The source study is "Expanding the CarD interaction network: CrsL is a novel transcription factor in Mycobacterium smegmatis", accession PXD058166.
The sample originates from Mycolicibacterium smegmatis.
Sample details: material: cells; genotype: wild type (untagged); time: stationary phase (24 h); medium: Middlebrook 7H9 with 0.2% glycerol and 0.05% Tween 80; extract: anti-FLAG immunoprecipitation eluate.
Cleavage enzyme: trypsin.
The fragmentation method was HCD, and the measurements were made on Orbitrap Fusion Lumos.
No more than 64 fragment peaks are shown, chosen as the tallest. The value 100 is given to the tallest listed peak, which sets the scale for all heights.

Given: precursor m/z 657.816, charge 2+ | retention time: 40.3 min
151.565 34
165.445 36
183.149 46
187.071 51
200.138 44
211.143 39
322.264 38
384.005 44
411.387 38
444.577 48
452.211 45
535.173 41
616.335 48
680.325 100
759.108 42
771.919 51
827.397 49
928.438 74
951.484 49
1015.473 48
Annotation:
* 680.325 = y6
* 827.397 = y7 +F
* 928.438 = y8 +T
* 1015.473 = y9 +S
* 187.071 = b2 +AD
What it could be: {"ADLSTFGEM[Oxidation]LSK": "high"}
Modifications: oxidation on M9
Molecular formula: C56H91N13O21S
Explained intensity: 33%
Bond coverage: 5 of 11
Protein match: Short-chain dehydrogenase/reductase SDR (MSMEI_4090, I7FPA9)
Position in protein: 198-209
Species: Mycolicibacterium smegmatis
Precursor neutral mass: 1313.617 Da